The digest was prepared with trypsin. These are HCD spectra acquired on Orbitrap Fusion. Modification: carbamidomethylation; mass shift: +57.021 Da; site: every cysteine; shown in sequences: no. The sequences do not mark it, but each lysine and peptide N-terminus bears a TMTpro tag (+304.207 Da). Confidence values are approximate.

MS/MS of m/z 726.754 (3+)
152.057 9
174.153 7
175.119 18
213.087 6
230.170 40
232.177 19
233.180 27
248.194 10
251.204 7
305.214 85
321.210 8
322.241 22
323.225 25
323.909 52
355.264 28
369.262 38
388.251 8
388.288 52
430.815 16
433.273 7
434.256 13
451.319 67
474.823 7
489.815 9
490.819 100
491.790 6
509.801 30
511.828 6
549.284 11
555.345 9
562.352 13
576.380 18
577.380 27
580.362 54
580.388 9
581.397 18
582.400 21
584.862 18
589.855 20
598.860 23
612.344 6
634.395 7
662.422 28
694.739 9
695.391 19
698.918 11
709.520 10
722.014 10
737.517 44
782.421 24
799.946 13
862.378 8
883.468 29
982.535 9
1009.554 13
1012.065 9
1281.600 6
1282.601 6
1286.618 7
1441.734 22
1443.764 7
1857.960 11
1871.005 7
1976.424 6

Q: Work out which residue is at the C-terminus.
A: Lysine, i.e. K.

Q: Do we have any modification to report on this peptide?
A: No modification to report.

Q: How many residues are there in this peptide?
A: Length: 12 residues.

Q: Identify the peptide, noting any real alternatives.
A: KPSTSSVTSDEK
Chance of being right: 99%

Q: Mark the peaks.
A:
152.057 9 unknown
174.153 7 unknown
175.119 18 unknown
213.087 6 unknown
230.170 40 unknown
232.177 19 unknown
233.180 27 unknown
248.194 10 unknown
251.204 7 unknown
305.214 85 whole tag
321.210 8 unknown
322.241 22 unknown
323.225 25 unknown
323.909 52 unknown
355.264 28 unknown
369.262 38 b1^2+
388.251 8 unknown
388.288 52 unknown
430.815 16 unknown
433.273 7 unknown
434.256 13 unknown
451.319 67 y1
474.823 7 unknown
489.815 9 unknown
490.819 100 unknown
491.790 6 unknown
509.801 30 unknown
511.828 6 b4^2+
549.284 11 unknown
555.345 9 b5^2+
562.352 13 y2-18
576.380 18 unknown
577.380 27 unknown
580.362 54 y2
580.388 9 unknown
581.397 18 unknown
582.400 21 unknown
584.862 18 unknown
589.855 20 b6-18^2+
598.860 23 b6^2+
612.344 6 unknown
634.395 7 unknown
662.422 28 unknown
694.739 9 unknown
695.391 19 y3
698.918 11 b8^2+
709.520 10 a1
722.014 10 unknown
737.517 44 b1
782.421 24 y4
799.946 13 b10^2+
862.378 8 unknown
883.468 29 y5
982.535 9 y6
1009.554 13 unknown
1012.065 9 unknown
1281.600 6 unknown
1282.601 6 unknown
1286.618 7 unknown
1441.734 22 y11
1443.764 7 unknown
1857.960 11 unknown
1871.005 7 unknown
1976.424 6 unknown

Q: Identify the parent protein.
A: GRB2-associated-binding protein 2 (Gab2, Q9EQH1), residues 618 to 629.

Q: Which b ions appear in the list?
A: b1, b4, b5, b6, b8 and b10.